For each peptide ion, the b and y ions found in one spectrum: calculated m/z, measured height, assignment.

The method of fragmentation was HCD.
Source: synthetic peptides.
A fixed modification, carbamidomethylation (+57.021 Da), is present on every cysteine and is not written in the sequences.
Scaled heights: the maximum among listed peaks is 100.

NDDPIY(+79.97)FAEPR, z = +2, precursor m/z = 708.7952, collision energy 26
536.75 100.0 = y(8)²⁺; 1072.49 68.0 = y(8); 230.08 34.0 = b(2);
272.17 32.0 = y(2); 862.35 28.0 = y(6); 345.10 23.0 = b(3);
619.32 23.0 = y(5); 594.26 18.0 = y(9)²⁺; 1187.51 15.0 = y(9);
401.21 10.0 = y(3); 975.43 10.0 = y(7); 472.25 6.0 = y(4);
798.27 6.0 = b(6); 442.16 5.0 = b(4); 175.12 3.0 = y(1);
555.24 3.0 = b(5); 1016.38 3.0 = b(8); 1145.42 3.0 = b(9);
488.22 1.0 = y(7)²⁺; 651.77 1.0 = y(10)²⁺

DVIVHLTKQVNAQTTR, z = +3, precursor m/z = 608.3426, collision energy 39
690.35 100.0 = y(6); 215.10 82.0 = b(2); 175.12 65.0 = y(1);
576.31 55.0 = y(5); 789.42 55.0 = y(7); 917.48 49.0 = y(8);
1146.62 49.0 = y(10); 328.19 41.0 = b(3); 505.27 32.0 = y(4);
377.21 27.0 = y(3); 1259.71 25.0 = y(11); 1045.57 24.0 = y(9);
698.89 20.0 = y(12)²⁺; 564.31 17.0 = b(5); 677.40 11.0 = b(6);
276.17 9.0 = y(2); 630.36 9.0 = y(11)²⁺; 523.29 8.0 = y(9)²⁺;
778.45 7.0 = b(7); 427.26 6.0 = b(4); 748.42 5.0 = y(13)²⁺;
573.81 4.0 = y(10)²⁺; 906.54 4.0 = b(8); 517.80 3.0 = b(9)²⁺

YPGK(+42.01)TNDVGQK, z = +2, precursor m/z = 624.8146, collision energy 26
543.28 100.0 = y(10)²⁺; 988.51 21.0 = y(9); 431.26 20.0 = y(4);
761.38 18.0 = y(7); 818.37 14.0 = b(7); 332.19 9.0 = y(3);
488.25 8.0 = b(4); 147.11 6.0 = y(1); 261.12 6.0 = b(2);
660.33 5.0 = y(6); 917.44 4.0 = b(8); 1085.56 4.0 = y(10);
494.76 3.0 = y(9)²⁺; 931.48 3.0 = y(8); 1102.52 3.0 = b(10);
275.17 2.0 = y(2); 318.14 2.0 = b(3); 546.29 2.0 = y(5);
589.30 2.0 = b(5); 974.46 2.0 = b(9)